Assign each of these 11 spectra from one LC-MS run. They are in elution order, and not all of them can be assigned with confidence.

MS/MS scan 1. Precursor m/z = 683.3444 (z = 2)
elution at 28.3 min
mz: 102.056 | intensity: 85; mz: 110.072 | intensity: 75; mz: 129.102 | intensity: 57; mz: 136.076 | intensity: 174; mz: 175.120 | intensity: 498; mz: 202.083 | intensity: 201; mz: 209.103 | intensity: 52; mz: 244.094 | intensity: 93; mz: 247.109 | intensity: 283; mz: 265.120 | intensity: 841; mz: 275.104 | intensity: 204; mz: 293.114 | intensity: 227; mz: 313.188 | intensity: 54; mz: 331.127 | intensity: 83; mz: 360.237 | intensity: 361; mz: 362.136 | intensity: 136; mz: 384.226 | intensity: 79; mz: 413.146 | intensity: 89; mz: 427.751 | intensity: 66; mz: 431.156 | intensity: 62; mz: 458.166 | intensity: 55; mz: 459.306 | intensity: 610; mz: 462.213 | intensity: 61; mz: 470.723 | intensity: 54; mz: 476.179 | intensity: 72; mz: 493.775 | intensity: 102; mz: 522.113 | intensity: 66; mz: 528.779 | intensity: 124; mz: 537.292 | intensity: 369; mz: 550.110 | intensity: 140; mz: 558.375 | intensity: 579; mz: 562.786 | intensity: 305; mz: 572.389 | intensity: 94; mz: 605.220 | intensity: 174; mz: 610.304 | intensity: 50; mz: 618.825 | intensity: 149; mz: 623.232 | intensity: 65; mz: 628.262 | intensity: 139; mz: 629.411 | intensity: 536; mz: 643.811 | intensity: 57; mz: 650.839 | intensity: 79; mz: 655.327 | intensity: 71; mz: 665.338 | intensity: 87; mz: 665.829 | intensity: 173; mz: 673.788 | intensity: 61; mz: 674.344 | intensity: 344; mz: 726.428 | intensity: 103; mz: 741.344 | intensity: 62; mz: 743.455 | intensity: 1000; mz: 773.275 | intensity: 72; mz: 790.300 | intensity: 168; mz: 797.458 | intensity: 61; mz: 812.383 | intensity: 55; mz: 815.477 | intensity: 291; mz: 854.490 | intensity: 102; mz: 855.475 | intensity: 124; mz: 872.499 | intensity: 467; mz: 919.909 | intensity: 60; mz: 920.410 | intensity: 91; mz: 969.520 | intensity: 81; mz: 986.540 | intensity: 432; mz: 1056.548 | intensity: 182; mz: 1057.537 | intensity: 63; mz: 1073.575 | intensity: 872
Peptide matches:
#1 EYSNENAVVK[+57.0215]R | 90%
Peak labels: 102.06 -> a1, 136.08 -> imm(Y), 175.12 -> y1, 202.08 -> int. SN, 244.09 -> int. NE, 265.12 -> a2, 275.10 -> b2-H2O, 293.11 -> b2, 331.13 -> int. SNE, 360.24 -> y2, 362.14 -> b3-H2O, 384.23 -> int. NAVV, 427.75 -> y7-H2O 2+, 459.31 -> y3, 476.18 -> b4-H2O, 493.78 -> y8 2+, 528.78 -> y9-NH3 2+, 537.29 -> y9 2+, 558.38 -> y4, 605.22 -> b5-H2O, 610.30 -> y10-NH3 2+, 618.83 -> y10 2+, 623.23 -> b5, 629.41 -> y5, 674.34 -> precursor-H2O 2+, 726.43 -> y6-NH3, 743.46 -> y6, 790.30 -> b7-H2O, 854.49 -> y7-H2O, 855.48 -> y7-NH3, 872.50 -> y7, 969.52 -> y8-NH3, 986.54 -> y8, 1056.55 -> y9-NH3, 1073.58 -> y9

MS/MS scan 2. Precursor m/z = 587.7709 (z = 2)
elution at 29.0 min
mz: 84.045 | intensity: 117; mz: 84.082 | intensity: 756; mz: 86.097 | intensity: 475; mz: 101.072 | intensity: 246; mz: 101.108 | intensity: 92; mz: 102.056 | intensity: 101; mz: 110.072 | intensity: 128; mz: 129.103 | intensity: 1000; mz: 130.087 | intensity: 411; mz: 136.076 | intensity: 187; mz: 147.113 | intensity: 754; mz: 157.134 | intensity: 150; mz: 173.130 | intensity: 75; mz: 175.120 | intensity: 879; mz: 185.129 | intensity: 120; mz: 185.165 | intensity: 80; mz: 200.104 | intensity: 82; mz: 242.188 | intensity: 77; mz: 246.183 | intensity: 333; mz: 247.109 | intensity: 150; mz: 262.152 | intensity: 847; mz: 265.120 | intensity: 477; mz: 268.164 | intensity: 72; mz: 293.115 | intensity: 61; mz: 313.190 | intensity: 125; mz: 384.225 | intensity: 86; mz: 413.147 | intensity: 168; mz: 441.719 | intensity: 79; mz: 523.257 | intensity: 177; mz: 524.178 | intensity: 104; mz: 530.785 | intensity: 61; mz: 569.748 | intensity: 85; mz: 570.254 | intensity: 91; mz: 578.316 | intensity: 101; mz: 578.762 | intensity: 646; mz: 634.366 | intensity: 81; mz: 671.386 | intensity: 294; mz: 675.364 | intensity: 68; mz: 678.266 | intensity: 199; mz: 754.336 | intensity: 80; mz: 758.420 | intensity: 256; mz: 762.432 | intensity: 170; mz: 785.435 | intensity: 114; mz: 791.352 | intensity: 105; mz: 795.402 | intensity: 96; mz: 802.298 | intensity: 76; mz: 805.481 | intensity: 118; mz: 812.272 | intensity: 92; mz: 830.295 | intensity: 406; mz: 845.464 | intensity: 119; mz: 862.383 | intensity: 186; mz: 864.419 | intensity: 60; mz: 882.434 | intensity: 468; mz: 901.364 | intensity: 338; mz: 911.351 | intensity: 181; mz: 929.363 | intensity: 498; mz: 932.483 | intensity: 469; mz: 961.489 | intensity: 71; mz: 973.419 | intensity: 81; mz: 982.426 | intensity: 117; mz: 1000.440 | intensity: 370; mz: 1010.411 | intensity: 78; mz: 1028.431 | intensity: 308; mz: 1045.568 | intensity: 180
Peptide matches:
#1 EYSNENAVVK with a sodium ion in place of a proton (+21.982 Da); the site is not settled | 90%
Peak labels: 84.05 -> imm(E-H2O), 84.08 -> imm(K-NH3), 101.11 -> imm(K), 102.06 -> a1, 129.10 -> y1-H2O, 130.09 -> y1-NH3, 136.08 -> imm(Y), 147.11 -> y1, 246.18 -> y2, 265.12 -> a2, 293.12 -> b2, 384.23 -> int. NAVV, 441.72 -> y8 2+, 523.26 -> y9 2+, 578.76 -> precursor-H2O 2+, 795.40 -> y7, 802.30 -> a7, 830.30 -> b7, 864.42 -> y8-H2O, 882.43 -> y8, 911.35 -> b8-H2O, 929.36 -> b8, 1000.44 -> a9, 1010.41 -> b9-H2O, 1028.43 -> b9

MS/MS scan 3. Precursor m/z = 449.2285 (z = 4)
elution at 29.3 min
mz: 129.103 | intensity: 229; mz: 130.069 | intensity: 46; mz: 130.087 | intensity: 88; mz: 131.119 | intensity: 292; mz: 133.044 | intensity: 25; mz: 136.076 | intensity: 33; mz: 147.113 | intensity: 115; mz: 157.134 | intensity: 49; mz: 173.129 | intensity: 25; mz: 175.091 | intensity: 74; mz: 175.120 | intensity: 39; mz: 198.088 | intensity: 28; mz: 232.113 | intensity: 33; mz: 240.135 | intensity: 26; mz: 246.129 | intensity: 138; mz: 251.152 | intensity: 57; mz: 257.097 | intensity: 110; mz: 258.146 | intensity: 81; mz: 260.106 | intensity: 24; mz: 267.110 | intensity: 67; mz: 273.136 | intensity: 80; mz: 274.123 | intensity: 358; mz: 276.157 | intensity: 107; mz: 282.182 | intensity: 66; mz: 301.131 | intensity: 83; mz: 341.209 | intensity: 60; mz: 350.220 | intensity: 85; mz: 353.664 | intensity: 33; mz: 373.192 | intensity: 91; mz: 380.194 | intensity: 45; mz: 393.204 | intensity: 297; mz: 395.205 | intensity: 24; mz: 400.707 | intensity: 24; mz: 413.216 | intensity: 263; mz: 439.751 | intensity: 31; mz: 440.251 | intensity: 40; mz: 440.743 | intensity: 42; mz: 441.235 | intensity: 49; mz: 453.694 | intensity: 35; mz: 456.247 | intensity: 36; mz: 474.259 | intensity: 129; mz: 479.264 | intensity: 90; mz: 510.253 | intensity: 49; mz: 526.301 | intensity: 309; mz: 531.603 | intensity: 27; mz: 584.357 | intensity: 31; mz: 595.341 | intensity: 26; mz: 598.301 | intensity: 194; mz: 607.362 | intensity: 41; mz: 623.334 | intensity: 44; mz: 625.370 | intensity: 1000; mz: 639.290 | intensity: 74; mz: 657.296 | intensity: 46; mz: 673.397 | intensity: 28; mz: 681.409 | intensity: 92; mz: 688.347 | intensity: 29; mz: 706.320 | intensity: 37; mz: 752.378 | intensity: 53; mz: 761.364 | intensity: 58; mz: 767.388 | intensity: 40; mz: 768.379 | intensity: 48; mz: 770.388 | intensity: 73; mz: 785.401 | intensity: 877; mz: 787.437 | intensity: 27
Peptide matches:
#1 MAPEHLNDVNAKPTEK | 90%
Peak labels: 129.10 -> y1-H2O, 130.07 -> y2-NH3 2+, 130.09 -> y1-NH3, 147.11 -> y1, 175.09 -> a2, 258.15 -> y2-H2O, 276.16 -> y2, 456.25 -> y4-H2O, 474.26 -> y4, 673.40 -> y6, 787.44 -> y7

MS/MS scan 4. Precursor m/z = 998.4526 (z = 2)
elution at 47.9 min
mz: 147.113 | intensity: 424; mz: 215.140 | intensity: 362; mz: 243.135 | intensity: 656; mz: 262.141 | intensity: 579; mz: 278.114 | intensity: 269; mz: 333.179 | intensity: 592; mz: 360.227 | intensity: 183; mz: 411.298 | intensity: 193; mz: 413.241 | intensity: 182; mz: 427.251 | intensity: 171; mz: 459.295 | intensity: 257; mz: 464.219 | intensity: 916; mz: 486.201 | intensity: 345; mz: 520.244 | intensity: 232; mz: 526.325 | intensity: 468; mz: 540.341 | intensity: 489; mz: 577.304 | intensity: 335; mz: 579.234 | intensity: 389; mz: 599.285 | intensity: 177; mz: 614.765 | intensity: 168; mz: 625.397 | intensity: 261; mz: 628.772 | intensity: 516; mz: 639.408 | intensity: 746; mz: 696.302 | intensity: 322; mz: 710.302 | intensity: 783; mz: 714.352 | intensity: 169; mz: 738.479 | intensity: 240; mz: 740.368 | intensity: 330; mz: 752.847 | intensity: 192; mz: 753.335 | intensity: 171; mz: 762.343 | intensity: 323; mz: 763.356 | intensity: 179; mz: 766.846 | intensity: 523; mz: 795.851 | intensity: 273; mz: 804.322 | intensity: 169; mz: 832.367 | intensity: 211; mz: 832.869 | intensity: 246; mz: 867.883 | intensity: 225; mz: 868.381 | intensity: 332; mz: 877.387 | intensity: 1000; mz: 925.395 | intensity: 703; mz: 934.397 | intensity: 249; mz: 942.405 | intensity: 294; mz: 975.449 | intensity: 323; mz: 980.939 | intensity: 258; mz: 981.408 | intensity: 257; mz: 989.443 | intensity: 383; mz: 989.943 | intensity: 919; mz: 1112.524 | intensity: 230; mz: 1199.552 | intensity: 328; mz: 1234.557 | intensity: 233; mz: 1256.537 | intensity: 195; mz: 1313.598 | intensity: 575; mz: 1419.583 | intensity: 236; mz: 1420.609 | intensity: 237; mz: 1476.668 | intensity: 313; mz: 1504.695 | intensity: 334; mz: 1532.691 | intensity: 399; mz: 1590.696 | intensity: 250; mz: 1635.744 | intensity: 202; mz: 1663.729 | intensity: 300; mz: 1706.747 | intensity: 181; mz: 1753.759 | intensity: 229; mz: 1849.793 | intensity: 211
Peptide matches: no confident match

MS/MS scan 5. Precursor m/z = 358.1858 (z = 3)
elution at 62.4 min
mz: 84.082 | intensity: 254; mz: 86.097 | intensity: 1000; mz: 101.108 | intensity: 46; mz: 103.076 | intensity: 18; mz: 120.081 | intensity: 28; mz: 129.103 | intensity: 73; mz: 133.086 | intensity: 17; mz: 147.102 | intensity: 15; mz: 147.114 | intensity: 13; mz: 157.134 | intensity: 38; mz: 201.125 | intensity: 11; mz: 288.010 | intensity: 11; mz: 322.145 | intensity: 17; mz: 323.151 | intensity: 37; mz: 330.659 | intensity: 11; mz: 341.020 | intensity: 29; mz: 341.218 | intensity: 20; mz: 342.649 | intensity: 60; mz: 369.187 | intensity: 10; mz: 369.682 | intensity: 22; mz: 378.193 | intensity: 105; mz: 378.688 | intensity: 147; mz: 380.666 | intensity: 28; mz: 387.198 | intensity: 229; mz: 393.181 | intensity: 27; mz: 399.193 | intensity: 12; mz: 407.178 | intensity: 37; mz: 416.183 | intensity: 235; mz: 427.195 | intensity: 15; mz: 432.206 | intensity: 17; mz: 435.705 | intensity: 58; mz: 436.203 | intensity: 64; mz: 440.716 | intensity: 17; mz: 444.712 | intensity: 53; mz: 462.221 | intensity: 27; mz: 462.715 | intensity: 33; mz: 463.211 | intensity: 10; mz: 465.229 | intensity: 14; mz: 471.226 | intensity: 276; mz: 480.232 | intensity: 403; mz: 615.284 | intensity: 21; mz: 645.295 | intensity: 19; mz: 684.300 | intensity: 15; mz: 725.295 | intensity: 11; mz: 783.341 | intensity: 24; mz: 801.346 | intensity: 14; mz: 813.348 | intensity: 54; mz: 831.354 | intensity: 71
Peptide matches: not identified

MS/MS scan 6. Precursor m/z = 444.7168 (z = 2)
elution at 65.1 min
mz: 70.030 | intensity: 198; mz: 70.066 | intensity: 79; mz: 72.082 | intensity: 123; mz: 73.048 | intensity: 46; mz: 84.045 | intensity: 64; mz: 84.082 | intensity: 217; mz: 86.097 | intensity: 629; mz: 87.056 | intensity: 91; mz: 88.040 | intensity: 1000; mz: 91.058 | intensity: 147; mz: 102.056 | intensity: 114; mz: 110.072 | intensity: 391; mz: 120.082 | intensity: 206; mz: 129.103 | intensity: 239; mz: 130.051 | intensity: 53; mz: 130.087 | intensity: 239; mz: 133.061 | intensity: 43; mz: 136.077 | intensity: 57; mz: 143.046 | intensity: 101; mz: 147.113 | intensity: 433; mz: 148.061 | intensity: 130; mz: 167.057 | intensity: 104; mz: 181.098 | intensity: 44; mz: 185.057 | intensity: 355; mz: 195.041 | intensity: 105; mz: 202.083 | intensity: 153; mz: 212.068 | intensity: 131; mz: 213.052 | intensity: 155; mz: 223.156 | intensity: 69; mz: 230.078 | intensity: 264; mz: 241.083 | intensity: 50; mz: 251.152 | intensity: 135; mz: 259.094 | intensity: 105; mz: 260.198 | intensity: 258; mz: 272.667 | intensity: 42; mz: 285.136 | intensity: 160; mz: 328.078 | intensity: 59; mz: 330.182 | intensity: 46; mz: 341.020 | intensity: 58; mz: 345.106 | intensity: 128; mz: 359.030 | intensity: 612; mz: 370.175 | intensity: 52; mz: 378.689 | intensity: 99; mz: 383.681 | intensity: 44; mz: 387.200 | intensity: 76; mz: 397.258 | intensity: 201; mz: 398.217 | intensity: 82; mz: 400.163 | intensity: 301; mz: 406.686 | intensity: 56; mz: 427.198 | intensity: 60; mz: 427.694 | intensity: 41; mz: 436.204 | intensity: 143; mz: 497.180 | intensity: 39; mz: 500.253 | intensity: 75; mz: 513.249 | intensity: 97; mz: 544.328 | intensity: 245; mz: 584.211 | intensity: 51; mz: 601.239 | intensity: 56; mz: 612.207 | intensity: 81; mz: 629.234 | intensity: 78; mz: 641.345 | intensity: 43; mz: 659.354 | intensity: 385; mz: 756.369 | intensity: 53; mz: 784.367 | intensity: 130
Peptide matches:
#1 DNDFHIK | 99%
Peak labels: 84.08 -> imm(K-NH3), 86.10 -> imm(L/I), 87.06 -> imm(N), 88.04 -> a1, 110.07 -> imm(H), 120.08 -> imm(F), 129.10 -> y1-H2O, 130.09 -> y1-NH3, 147.11 -> y1, 202.08 -> a2, 212.07 -> b2-H2O, 213.05 -> b2-NH3, 223.16 -> int. HI-CO, 230.08 -> b2, 251.15 -> int. HI, 260.20 -> y2, 272.67 -> y4 2+, 285.14 -> int. FH, 328.08 -> b3-NH3, 330.18 -> y5 2+, 345.11 -> b3, 378.69 -> y6-NH3 2+, 387.20 -> y6 2+, 397.26 -> y3, 400.16 -> int. DFH, 436.20 -> precursor-NH3 2+, 513.25 -> int. DFHI, 544.33 -> y4, 601.24 -> a5, 612.21 -> b5-NH3, 629.23 -> b5, 641.35 -> y5-H2O, 659.35 -> y5, 756.37 -> y6-NH3

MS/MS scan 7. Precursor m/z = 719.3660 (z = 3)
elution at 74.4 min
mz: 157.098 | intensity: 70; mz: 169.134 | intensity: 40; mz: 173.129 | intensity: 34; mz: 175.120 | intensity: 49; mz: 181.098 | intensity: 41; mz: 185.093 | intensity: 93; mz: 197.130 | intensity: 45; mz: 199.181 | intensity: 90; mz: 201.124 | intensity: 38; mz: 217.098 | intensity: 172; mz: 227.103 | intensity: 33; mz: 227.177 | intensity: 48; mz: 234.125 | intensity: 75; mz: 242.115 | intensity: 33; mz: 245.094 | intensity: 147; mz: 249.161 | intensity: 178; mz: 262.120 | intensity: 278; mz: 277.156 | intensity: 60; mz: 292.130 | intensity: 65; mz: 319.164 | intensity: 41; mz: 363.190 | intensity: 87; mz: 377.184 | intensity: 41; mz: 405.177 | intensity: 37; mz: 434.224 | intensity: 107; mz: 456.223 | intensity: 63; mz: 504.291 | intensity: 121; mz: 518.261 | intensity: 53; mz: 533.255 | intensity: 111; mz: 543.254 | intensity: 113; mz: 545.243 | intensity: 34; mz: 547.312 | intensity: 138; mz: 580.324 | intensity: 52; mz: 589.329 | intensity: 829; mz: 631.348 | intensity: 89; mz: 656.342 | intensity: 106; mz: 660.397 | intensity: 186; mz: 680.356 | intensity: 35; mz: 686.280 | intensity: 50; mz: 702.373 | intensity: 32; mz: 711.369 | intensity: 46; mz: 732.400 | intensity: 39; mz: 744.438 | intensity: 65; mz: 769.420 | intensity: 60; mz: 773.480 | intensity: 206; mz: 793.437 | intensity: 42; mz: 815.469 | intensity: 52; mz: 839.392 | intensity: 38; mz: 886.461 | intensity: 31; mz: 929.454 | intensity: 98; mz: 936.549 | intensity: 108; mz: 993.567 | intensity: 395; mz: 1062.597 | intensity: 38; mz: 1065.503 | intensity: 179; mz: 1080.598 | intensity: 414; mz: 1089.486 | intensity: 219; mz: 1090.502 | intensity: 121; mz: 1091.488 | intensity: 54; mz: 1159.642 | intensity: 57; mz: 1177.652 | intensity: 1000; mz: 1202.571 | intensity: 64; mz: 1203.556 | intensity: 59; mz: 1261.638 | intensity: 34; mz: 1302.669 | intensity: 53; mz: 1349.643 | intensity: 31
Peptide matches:
#1 IIDINYYPVPEAC[+47.9847]LSNKR | 35%
Peak labels: 175.12 -> y1, 199.18 -> a2, 227.18 -> b2, 504.29 -> y4, 533.26 -> y9 2+, 732.40 -> b6, 1065.50 -> y9

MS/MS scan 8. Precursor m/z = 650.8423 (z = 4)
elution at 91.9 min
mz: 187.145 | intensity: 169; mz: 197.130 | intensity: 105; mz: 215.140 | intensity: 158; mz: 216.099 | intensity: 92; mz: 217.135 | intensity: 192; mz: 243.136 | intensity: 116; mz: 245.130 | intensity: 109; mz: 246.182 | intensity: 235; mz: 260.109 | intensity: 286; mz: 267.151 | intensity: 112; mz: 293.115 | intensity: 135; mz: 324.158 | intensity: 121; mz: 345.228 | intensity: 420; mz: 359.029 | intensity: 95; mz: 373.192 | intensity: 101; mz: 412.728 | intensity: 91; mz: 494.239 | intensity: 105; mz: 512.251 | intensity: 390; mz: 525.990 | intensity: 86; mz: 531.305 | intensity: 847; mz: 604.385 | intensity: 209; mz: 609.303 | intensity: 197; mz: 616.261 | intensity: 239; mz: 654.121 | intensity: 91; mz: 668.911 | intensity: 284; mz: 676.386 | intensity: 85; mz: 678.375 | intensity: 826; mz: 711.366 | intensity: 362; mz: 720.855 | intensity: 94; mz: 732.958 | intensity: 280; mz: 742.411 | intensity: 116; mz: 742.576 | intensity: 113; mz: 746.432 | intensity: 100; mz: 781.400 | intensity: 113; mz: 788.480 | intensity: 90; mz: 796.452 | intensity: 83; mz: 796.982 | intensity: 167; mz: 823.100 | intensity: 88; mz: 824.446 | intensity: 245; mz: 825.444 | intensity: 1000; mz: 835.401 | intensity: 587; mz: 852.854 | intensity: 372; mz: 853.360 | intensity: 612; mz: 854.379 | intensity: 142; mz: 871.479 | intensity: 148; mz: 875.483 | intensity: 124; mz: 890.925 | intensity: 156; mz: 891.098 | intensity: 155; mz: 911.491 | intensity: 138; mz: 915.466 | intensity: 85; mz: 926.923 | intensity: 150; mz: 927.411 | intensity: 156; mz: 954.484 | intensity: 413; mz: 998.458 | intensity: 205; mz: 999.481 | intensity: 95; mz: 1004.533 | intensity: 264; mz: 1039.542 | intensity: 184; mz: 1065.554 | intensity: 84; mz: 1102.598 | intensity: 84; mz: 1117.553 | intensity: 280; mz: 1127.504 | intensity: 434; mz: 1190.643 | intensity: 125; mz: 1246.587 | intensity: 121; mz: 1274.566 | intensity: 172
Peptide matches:
#1 FRPFYLSQLEESVEEDVK[+57.0215]SLK | 30%
Peak labels: 412.73 -> b6 2+, 711.37 -> b5, 746.43 -> y6, 781.40 -> y13 2+, 796.45 -> a6, 824.45 -> b6, 875.48 -> y7, 911.49 -> b7, 1004.53 -> y8, 1039.54 -> b8, 1190.64 -> y10

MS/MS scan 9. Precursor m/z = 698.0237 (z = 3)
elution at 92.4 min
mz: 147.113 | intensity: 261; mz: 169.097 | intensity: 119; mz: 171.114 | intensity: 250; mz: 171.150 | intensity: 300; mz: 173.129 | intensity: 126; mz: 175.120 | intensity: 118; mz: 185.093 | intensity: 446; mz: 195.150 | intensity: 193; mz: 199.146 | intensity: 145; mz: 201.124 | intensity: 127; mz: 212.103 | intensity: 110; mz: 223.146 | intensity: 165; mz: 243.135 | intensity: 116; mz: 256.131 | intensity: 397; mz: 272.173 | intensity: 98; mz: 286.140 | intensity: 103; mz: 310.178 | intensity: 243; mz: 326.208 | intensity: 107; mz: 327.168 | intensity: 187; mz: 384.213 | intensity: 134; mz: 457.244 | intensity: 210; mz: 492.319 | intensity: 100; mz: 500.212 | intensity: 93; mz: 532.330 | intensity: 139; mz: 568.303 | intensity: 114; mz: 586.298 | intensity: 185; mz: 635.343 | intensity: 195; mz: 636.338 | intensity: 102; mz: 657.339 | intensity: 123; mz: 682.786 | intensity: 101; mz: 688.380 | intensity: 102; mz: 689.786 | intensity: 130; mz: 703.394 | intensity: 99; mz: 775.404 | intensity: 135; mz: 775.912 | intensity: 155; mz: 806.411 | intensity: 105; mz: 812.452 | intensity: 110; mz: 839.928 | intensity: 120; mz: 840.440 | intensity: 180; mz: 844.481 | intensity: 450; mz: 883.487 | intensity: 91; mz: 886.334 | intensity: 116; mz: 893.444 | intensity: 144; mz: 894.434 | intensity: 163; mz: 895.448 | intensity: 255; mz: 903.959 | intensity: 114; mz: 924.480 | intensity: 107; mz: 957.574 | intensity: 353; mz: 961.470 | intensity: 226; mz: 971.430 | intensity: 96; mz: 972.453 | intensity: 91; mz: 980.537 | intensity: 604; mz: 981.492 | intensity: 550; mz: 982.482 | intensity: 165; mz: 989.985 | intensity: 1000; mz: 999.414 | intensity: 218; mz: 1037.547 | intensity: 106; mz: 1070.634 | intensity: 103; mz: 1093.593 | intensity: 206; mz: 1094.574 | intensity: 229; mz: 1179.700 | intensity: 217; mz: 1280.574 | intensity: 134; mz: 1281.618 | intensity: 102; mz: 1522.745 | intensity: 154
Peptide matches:
#1 IGDQEFDH[+57.0215]LPALLEFYK | 65%
#2 IGDQEFD[+57.0215]HLPALLEFYK | 5%
Peak labels for the first candidate: 147.11 -> y1, 171.11 -> b2, 286.14 -> b3, 310.18 -> y2, 457.24 -> y3, 500.21 -> b8 2+, 586.30 -> y4, 635.34 -> y10-H2O 2+, 775.40 -> y12 2+, 775.91 -> y12 2+ 13C, 812.45 -> y6, 839.93 -> y13 2+, 883.49 -> y7, 895.45 -> y14-NH3 2+, 903.96 -> y14 2+, 961.47 -> y15 2+, 980.54 -> y8, 989.99 -> y16 2+, 999.41 -> b8, 1280.57 -> b11

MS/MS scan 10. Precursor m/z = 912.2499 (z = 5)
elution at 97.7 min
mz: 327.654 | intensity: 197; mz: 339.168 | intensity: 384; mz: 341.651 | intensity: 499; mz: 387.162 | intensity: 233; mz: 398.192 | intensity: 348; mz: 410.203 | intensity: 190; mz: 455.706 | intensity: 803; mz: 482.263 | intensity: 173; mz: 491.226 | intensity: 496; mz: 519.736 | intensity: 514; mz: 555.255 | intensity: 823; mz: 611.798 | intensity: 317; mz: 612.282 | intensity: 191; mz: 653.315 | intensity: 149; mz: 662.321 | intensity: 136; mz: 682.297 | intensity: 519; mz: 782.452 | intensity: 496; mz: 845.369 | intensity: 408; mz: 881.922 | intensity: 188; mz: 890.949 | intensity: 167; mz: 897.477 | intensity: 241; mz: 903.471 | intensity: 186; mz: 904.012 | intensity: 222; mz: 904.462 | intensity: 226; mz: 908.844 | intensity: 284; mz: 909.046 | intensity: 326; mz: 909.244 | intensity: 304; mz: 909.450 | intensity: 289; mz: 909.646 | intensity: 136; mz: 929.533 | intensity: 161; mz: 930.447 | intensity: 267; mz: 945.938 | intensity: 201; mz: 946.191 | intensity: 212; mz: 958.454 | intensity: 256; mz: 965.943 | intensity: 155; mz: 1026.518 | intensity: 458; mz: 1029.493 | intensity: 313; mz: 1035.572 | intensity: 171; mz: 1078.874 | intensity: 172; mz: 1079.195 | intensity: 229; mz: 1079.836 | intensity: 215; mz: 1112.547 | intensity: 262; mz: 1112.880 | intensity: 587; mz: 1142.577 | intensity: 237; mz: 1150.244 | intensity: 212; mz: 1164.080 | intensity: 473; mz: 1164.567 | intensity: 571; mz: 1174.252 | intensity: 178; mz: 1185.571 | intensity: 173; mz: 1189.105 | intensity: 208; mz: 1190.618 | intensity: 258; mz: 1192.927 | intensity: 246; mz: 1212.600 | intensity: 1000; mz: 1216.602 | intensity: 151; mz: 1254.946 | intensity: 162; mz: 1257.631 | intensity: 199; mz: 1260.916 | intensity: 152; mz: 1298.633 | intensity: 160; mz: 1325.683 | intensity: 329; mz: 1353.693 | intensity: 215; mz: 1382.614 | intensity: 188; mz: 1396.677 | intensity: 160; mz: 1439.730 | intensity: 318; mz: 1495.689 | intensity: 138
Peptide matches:
#1 DRN[+0.9840]GTHLDAGALTTTFEELHFEIKPHDDC[+57.0215]TVEQIYEILK | 85%
Peak labels: 341.65 -> b6 2+, 387.16 -> b3, 398.19 -> b7 2+, 455.71 -> b8 2+, 491.23 -> b9 2+, 519.74 -> b10 2+, 555.26 -> b11 2+, 611.80 -> b12 2+, 653.32 -> b13-H2O 2+, 662.32 -> b13 2+, 682.30 -> b6, 881.92 -> y14 2+, 908.84 -> precursor-NH3 5+, 909.05 -> precursor-NH3 5+ 13C, 909.24 -> precursor-NH3 5+ 13C2, 909.45 -> precursor-NH3 5+ 13C3, 930.45 -> y15 2+, 965.94 -> b18 2+, 1035.57 -> y8, 1078.87 -> y26 3+, 1112.55 -> y27 3+, 1112.88 -> y27 3+ 13C, 1150.24 -> y28 3+, 1164.57 -> b21 2+, 1189.11 -> y19 2+, 1192.93 -> y30 3+, 1216.60 -> y31 3+, 1254.95 -> y32 3+, 1257.63 -> y20 2+

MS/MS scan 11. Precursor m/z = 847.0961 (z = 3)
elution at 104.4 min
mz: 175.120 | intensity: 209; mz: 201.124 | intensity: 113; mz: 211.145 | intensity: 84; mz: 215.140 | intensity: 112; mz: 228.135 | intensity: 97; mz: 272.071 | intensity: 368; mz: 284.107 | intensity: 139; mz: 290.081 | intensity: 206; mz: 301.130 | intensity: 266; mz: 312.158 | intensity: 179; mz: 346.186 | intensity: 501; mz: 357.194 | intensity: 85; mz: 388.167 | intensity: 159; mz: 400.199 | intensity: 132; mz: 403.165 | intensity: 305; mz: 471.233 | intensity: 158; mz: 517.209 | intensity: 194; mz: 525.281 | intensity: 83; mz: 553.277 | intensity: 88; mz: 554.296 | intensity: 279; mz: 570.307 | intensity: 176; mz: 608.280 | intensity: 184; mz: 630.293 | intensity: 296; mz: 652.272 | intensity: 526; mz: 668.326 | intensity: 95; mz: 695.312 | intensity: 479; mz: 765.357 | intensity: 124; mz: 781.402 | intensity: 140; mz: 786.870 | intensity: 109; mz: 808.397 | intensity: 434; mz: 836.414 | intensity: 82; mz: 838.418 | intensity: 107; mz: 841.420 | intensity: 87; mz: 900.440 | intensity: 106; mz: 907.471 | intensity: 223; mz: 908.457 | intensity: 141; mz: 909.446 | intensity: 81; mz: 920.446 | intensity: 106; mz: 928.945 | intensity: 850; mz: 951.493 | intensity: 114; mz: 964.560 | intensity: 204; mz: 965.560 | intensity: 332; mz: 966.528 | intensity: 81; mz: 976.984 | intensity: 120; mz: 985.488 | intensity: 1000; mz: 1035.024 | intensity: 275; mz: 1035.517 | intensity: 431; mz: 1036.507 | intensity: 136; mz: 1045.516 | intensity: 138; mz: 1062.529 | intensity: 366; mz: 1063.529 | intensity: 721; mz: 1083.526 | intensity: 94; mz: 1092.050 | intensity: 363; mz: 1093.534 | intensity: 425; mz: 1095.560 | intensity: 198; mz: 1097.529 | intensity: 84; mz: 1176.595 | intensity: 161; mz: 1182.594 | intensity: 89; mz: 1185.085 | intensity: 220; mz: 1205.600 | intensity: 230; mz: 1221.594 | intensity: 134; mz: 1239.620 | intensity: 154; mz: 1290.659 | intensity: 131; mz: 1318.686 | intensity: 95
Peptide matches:
#1 AVWNVLGNLSEIQGEVLSFDGNR with a sodium ion in place of a proton (+21.982 Da) (unlocalised) | 90%
Peak labels: 175.12 -> y1, 201.12 -> int. LS, 228.14 -> int. NL, 301.13 -> int. WN, 346.19 -> y3, 357.19 -> b3, 400.20 -> int. VWN, 471.23 -> b4, 553.28 -> b5-NH3, 570.31 -> b5, 608.28 -> y5, 695.31 -> y6, 786.87 -> y14 2+, 808.40 -> y7, 841.42 -> precursor-NH3 3+, 900.44 -> y16 2+, 907.47 -> y8, 928.95 -> y17 2+, 976.98 -> y18-NH3 2+, 985.49 -> y18 2+, 1035.02 -> y19 2+, 1035.52 -> y19 2+ 13C, 1036.51 -> y9, 1083.53 -> y20-NH3 2+, 1092.05 -> y20 2+, 1093.53 -> y10, 1185.09 -> y21 2+, 1205.60 -> b11, 1221.59 -> y11, 1318.69 -> b12

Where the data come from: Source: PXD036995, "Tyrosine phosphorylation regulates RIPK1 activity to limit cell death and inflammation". Organism(s): Homo sapiens. The proteins had been digested by trypsin. Acquisition details: instrument Orbitrap Fusion, fragmentation HCD.